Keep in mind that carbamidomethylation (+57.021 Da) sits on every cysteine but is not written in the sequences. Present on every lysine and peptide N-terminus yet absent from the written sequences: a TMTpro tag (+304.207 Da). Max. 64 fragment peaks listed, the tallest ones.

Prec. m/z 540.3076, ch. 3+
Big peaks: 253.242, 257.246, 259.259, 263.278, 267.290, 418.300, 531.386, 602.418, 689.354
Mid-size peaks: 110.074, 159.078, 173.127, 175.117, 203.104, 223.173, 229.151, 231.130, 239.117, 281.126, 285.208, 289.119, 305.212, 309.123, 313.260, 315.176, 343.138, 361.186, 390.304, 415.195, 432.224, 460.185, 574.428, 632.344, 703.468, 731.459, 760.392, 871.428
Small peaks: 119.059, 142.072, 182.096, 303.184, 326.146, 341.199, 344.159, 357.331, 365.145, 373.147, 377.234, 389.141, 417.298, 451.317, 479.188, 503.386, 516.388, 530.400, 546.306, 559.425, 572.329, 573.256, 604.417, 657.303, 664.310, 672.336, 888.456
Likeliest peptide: LLAEQAGSLAGER - 0.99
Mods: only the fixed ones
Monoisotopic mass: 1617.9011 Da
Mass error: -0.1 ppm
Share of listed intensity explained: 34%
Cleavages seen: 10 of 12
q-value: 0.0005
Observed mass: 1617.901 Da
Order taken from the database: S8-L9, G11-E12
Assignments: 602.418 = b3, 418.300 = b1, 689.354 = y7, 531.386 = b2, 731.459 = b4, 760.392 = y8, 390.304 = a1, 432.224 = y4, 175.117 = y1, 361.186 = y3, 632.344 = y6, 871.428 = y9-NH3, 703.468 = a4, 574.428 = a3, 415.195 = y4-NH3, 672.336 = y7-NH3, 503.386 = a2, 888.456 = y9, 344.159 = y3-NH3

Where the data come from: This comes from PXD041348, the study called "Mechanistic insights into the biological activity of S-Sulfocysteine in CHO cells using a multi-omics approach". The origin of the sample is Cricetulus griseus. The sample: run type: fraction series; strain: CHO-K1 GS; material: cells; extract: tryptic peptides, high pH reversed-phase fraction; fraction: fraction 2. Proteins were subjected to digestion with trypsin. The instrument in this experiment was timsTOF Pro.